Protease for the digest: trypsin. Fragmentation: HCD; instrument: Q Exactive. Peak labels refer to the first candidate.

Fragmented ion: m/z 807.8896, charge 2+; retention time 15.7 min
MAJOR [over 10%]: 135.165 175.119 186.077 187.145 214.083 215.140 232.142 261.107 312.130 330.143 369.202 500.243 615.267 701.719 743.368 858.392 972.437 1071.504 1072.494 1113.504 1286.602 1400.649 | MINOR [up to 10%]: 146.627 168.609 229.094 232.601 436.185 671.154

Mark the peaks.
175.119 = y1 +R; 232.142 = y2 +G; 369.202 = y3 +H; 500.243 = y4 +M; 615.267 = y5 +D; 743.368 = y6 +K; 858.392 = y7 +D; 972.437 = y8 +N; 1071.504 = y9 +V; 1286.602 = y11 +NT; 1400.649 = y12 +N; 215.140 = b2 +TI; 187.145 = a2; 229.094 = int. NN; 312.130 = int. NNT-H2O; 330.143 = int. NNT

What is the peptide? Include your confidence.
1. TINNTVNDKDMHGR, probability 0.99

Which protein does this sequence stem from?
Hydrazine synthase subunit gamma (kuste2860, Q1Q0T3, Kuenenia stuttgartiensis), residues 321 to 334 (not unique: other genes encoding it, 1).